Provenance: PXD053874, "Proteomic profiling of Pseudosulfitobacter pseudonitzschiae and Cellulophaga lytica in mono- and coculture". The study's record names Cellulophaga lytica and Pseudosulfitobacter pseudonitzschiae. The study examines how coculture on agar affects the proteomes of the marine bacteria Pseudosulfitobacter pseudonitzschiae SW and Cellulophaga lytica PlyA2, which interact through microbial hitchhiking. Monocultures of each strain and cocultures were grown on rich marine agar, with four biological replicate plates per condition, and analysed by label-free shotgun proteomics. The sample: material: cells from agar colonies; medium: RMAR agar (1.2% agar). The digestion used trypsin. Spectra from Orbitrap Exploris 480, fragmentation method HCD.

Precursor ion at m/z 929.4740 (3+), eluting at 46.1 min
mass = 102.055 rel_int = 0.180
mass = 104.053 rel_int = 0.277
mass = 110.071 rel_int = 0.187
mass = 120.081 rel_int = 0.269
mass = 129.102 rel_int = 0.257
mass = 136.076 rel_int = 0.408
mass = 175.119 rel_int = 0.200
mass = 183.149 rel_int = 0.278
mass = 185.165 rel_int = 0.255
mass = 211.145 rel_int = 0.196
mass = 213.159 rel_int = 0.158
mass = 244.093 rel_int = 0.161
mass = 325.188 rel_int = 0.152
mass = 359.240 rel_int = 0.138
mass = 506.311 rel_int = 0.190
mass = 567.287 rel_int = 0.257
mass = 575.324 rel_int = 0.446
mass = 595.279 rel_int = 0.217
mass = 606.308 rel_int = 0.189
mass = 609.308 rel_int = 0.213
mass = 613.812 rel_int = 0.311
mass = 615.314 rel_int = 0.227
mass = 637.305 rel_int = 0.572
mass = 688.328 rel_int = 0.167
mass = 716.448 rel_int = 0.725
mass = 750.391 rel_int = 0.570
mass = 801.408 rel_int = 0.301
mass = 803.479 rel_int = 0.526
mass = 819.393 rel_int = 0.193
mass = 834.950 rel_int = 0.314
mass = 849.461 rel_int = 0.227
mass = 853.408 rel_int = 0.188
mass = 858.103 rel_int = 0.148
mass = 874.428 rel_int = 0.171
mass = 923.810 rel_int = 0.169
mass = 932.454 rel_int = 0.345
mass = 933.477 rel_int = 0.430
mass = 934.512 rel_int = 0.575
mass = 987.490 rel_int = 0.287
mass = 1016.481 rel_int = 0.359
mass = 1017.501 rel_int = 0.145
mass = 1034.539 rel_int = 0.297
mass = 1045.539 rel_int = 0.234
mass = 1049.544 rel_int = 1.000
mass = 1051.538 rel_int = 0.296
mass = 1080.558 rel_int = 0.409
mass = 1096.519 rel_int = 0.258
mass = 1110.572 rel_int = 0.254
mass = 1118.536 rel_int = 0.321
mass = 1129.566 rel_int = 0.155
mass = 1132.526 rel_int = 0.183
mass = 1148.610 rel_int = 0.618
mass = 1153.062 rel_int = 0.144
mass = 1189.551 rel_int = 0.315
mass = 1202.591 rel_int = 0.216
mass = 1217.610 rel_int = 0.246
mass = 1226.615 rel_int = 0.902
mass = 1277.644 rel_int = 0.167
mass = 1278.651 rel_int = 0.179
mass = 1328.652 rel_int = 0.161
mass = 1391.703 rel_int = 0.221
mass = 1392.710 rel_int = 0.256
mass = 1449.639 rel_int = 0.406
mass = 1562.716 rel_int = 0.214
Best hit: TLSHQGSYLMPLLQHFADADLSTLK
Probability: 90%
Other candidates: -
Mods: none; Chemical formula: C125H196N32O38S; Theoretical neutral mass: 2785.4109 Da; Precursor mass error: -3.8 ppm; Intensity explained: 26%; Backbone bonds with an ion: 8 of 24; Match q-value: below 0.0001; From protein: Vacuolar membrane protease (Celly_1523, F0R9L5); Protein positions: 282-306; Taxon: Cellulophaga lytica
Fragment ions: y9 (933.477), y10 (1080.558), immonium Y (136.076), b10 (1118.536), y15++ (834.950), b9 (987.490), immonium M (104.053), immonium F (120.081), b5 (567.287), y1-H2O (129.102), y20++ (1110.572), y11 (1217.610), y11++ (609.308), b6-H2O (606.308), immonium H (110.071), parent-NH3+++ (923.810), y23-H2O++ (1277.644), b12 (1328.652), y23+++ (858.103)
Probably co-isolated: IVPNLIKWTAEDGKSYDDLDELYGQVLGQYNR/4 at m/z 928.97, with y1 (175.119), b2 (213.159), y5 (637.305), y6 (750.391), y7 (849.461), y9 (1034.539)